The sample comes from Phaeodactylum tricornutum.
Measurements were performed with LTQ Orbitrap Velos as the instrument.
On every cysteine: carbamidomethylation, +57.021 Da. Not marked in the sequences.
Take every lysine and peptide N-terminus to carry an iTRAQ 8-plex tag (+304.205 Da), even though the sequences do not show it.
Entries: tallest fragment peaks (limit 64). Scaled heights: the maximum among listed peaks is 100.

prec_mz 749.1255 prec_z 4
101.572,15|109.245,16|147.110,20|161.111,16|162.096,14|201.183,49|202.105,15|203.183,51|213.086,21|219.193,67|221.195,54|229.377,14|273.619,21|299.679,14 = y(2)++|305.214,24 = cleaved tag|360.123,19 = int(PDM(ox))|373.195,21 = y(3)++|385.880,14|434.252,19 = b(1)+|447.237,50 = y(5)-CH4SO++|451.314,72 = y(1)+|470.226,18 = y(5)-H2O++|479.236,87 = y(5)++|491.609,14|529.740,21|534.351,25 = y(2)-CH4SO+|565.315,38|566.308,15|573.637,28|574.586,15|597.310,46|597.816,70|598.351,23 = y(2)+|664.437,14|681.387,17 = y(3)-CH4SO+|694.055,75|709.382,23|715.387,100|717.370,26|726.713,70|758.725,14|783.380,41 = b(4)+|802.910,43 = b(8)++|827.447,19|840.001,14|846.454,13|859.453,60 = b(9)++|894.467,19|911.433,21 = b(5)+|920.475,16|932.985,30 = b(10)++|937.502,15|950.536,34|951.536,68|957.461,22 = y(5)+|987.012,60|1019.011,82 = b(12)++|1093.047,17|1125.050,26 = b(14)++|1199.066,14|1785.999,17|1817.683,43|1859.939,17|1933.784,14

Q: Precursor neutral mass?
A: Subtract 1.00728 from the m/z and multiply the result by 4: 2992.473 Da.

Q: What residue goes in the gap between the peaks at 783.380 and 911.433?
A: gap=128.053; residue=glutamine (Q); residue mass=128.059

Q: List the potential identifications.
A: ESFDQM(ox)KNIFGDPDM(ox)M(ox)K, high